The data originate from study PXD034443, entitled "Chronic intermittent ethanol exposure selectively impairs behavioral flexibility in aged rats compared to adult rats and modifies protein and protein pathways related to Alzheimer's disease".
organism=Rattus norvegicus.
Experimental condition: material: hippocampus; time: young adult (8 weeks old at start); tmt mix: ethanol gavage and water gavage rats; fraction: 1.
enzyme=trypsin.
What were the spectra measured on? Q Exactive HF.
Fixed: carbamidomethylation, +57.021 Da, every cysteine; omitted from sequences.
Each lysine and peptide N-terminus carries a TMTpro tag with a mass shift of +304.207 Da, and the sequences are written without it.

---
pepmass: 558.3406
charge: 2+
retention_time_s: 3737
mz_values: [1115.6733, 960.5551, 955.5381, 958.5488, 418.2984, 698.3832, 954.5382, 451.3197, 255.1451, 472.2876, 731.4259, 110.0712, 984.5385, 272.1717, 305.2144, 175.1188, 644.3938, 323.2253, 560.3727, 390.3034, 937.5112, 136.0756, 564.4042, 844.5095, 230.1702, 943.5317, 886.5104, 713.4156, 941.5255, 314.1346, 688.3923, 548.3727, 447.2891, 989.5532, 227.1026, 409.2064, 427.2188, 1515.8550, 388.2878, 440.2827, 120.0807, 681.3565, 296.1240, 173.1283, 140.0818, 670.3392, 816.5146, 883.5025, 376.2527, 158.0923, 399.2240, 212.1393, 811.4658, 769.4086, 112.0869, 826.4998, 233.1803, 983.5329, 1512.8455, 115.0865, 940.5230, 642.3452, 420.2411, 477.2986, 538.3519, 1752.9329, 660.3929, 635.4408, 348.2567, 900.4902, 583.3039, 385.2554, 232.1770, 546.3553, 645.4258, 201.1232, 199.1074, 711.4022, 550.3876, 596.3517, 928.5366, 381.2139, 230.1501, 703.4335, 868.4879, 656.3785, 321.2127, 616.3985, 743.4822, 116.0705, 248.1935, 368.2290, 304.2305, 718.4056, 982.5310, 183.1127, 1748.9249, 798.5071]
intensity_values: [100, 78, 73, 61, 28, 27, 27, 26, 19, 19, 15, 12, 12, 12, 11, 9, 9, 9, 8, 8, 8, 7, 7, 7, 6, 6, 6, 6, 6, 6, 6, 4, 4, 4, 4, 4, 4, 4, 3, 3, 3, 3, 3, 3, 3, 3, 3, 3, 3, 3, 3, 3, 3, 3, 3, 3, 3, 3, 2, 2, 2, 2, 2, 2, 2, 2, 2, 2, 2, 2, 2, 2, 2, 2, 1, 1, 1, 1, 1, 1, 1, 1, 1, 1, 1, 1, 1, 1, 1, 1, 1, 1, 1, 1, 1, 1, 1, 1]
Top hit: LPESIPR
Probability: 80%
Other candidates: IPESLPR 20%
The I/L forms fit the peaks equally well.
Precursor neutral mass: 1114.667 Da
Peak labels (first sequence):
175.1188 y1
272.1717 y2
385.2554 y3
472.2876 y4
698.3832 y6
418.2984 b1
644.3938 b3
731.4259 b4
844.5095 b5
158.0923 y1-NH3
255.1451 y2-NH3
368.2290 y3-NH3
681.3565 y6-NH3
713.4156 b4-H2O
826.4998 b5-H2O
390.3034 a1
616.3985 a3
703.4335 a4
816.5146 a5
1115.6733 parent
296.1240 PES-H2O internal
314.1346 PES internal
427.2188 PESI internal
112.0869 imm(R-NH3)
305.2144 whole tag